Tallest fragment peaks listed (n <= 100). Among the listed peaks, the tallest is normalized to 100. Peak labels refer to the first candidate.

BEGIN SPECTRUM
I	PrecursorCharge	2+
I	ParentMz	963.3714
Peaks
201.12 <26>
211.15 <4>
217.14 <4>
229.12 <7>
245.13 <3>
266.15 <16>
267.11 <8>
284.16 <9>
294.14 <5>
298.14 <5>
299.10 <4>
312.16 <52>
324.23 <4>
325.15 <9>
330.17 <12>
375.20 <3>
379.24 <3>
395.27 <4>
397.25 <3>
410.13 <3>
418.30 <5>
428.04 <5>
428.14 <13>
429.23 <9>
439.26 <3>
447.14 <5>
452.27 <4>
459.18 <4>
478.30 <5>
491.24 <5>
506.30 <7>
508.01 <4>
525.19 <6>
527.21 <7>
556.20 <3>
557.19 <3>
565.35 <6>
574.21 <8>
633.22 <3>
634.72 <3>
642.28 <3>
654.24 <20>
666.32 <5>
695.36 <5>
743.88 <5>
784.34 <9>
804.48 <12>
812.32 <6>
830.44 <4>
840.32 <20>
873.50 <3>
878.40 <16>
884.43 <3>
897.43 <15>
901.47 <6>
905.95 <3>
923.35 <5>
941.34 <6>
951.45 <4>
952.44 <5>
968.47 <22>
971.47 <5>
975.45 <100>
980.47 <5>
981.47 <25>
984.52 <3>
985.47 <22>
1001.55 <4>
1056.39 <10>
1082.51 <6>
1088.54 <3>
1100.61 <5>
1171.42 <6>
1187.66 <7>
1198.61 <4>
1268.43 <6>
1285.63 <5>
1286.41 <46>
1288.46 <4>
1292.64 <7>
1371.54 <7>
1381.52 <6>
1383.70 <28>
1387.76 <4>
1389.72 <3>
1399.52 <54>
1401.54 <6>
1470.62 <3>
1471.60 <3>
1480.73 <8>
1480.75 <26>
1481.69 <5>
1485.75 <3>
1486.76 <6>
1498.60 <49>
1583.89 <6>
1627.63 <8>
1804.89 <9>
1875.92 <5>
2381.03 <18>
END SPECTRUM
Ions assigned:
mz,ion
299.10,y2+
428.14,y3+
527.21,y4+
1401.54,y11+
267.11,b2+
525.19,b4+
654.24,b5+
840.32,b6+
1056.39,b8+
1171.42,b9+
1399.52,b11+
1498.60,b12+
1627.63,b13+
201.12,y2-H3PO4+
330.17,y3-H3PO4+
410.13,y3-H2O+
429.23,y4-H3PO4+
923.35,b7-H2O+
1268.43,b10-H2O+
634.72,b10-H2O++
1381.52,b11-H2O+
812.32,a6+
1371.54,a11+
1470.62,a12+
447.14,internal TDDD
574.21,internal EEEW
1471.60,a12+ iso1
Top candidate: HEEEEWTDDDLVES(ph)L, secure
Molecular formula: C78H113N18O37P
Intensity explained: 31%
Species: Homo sapiens

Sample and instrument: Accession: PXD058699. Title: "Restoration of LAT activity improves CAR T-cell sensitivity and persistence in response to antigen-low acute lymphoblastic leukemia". The analysed material came from Homo sapiens. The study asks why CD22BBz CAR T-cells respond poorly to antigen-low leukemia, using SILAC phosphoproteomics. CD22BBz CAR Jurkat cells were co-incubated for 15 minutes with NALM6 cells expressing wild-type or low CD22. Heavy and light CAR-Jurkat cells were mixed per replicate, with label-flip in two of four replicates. Proteolysis was carried out with trypsin. The instrument used was Q Exactive HF-X. Note that fragments of known charge are reported as if singly charged.